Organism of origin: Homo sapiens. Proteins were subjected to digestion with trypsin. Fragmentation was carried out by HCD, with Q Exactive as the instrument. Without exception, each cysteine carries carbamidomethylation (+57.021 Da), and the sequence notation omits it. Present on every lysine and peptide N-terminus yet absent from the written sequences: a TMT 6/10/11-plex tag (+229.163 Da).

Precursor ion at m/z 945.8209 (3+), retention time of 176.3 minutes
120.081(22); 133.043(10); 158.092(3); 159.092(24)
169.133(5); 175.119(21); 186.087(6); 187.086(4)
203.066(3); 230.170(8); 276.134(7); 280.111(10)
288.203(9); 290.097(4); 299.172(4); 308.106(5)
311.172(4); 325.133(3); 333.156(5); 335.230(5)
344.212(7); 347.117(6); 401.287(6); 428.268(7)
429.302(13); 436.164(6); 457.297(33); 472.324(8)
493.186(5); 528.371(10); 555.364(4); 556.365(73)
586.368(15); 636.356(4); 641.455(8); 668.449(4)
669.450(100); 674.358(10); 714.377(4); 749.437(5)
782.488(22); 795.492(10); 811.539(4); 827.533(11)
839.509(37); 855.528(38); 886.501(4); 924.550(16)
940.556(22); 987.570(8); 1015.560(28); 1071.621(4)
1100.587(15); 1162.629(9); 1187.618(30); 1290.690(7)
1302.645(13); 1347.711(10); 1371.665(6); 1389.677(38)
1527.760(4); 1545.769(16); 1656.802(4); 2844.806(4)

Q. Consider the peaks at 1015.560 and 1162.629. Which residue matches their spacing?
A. gap=147.069; residue=phenylalanine (F); residue mass=147.068

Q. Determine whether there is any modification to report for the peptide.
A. No modification to report.

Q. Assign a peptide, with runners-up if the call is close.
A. GGLVLWCFQGVSDSCTGPVNALIR (confidence 0.99)

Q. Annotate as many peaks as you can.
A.
120.081,imm(F)
133.043,imm(C(cam))
158.092,y1-NH3
159.092,imm(W)
175.119,y1
186.087,int(QG)
203.066,int(SD)
230.170,intact tag
276.134,int(FQ)
280.111,int(CF-CO)
288.203,y2
290.097,int(SDS)
299.172,int(NAL)
308.106,int(CF)
311.172,int(PVN)
333.156,int(FQG)
344.212,b2
347.117,int(WC)
401.287,y3
429.302,a3
436.164,int(CFQ)
457.297,b3
472.324,y4
493.186,int(CFQG)
528.371,a4
556.365,b4
586.368,y5
641.455,a5
669.450,b5
782.488,y7
827.533,a6
839.509,y8
855.528,b6
940.556,y9
987.570,a7
1015.560,b7
1100.587,y10
1162.629,b8
1187.618,y11
1290.690,b9
1302.645,y12
1347.711,b10
1371.665,y13-H2O
1389.677,y13
1527.760,y15-H2O
1545.769,y15
1656.802,y16-NH3

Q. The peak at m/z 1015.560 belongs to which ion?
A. The peak at m/z 1015.560 belongs to b7, i.e. the first 7 residues (GGLVLWC), charge 1+.

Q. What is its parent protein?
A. Signal recognition particle receptor subunit alpha (SRPRA, P08240), residues 11 to 34.